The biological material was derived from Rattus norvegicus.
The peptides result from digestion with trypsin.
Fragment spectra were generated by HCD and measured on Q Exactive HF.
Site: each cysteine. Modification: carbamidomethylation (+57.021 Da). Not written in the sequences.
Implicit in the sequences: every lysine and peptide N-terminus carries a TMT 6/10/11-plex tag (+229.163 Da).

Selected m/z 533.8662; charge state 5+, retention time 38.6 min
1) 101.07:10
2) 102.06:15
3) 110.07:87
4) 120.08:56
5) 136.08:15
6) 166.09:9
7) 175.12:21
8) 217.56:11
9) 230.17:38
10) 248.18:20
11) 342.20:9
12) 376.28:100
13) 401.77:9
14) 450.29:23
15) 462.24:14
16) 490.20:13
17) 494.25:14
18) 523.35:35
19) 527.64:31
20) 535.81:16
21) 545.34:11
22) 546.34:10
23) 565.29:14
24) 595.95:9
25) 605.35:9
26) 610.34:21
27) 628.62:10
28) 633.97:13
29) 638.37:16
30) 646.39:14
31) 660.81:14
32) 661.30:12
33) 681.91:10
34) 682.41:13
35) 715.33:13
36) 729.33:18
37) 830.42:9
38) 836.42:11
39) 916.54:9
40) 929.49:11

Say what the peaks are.
immonium Q (101.07) | immonium E (102.06) | immonium H (110.07) | immonium F (120.08) | immonium Y (136.08) | tag ion (230.17) | int LLD (342.20) | y1 (376.28) | b5++ (490.20) | y2 (523.35) | b12+++ (595.95) | b13+++ (633.97) | y3 (638.37) | b8++ (660.81) | b9++ (729.33)

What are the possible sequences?
* YCCEHLLDHITNNQDFK, probability 99%

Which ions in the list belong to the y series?
y1, y2 and y3.